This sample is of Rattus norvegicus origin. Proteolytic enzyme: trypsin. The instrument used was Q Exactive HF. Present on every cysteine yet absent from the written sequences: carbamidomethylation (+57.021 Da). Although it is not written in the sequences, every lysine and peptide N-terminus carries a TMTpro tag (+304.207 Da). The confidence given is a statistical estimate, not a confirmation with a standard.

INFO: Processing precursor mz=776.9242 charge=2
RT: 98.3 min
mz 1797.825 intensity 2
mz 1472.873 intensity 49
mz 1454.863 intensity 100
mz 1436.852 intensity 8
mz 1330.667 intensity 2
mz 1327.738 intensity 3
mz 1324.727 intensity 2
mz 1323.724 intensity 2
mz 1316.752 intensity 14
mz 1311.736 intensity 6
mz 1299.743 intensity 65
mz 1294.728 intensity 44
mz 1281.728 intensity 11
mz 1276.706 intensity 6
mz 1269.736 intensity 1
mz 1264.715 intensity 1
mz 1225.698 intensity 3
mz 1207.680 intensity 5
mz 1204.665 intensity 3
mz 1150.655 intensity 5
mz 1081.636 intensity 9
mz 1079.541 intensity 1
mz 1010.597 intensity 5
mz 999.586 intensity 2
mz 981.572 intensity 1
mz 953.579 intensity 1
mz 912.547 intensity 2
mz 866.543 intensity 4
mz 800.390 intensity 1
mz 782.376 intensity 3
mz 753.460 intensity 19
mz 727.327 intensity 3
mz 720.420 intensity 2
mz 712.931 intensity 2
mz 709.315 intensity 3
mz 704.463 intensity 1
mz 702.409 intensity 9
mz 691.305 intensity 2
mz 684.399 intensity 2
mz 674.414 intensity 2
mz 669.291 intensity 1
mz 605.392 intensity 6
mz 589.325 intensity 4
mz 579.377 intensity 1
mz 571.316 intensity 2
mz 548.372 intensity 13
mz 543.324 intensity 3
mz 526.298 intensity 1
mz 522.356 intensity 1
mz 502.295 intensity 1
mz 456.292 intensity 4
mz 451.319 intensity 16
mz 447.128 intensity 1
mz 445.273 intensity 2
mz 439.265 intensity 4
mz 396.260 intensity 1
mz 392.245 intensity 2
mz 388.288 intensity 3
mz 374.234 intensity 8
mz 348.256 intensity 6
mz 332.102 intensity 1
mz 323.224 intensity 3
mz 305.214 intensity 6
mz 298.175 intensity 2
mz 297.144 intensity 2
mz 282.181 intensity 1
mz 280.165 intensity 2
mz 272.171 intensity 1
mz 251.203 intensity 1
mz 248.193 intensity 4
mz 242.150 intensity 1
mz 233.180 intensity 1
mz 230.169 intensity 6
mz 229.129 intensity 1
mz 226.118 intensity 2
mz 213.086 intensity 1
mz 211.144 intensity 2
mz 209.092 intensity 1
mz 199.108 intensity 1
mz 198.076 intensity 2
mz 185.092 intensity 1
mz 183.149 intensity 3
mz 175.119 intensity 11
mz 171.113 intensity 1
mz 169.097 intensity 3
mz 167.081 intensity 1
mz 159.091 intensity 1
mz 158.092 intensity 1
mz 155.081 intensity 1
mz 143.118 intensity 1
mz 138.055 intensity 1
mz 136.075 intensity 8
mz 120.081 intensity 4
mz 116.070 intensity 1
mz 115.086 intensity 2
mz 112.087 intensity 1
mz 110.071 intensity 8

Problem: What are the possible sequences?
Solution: S(+79.97)AGSIPLSPLAR
How sure: 99%

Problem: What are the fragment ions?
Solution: 112.087 [Imm-R-NH3], 158.092 [y1-NH3], 175.119 [y1], 229.129 [y2-NH3], 305.214 [whole tag], 439.265 [y4-NH3], 445.273 [b2-H3PO4], 456.292 [y4], 502.295 [b3-H3PO4], 526.298 [y5-NH3], 543.324 [y5], 589.325 [b4-H3PO4], 669.291 [b4-H2O], 702.409 [b5-H3PO4], 753.460 [y7], 782.376 [b5-H2O], 800.390 [b5], 866.543 [y8], 912.547 [b7-H3PO4], 953.579 [y9], 999.586 [b8-H3PO4], 1010.597 [y10], 1079.541 [b8-H2O], 1081.636 [y11]

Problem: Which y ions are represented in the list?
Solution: y1, y4, y5, y7, y8, y9, y10 and y11.

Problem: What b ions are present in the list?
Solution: b5.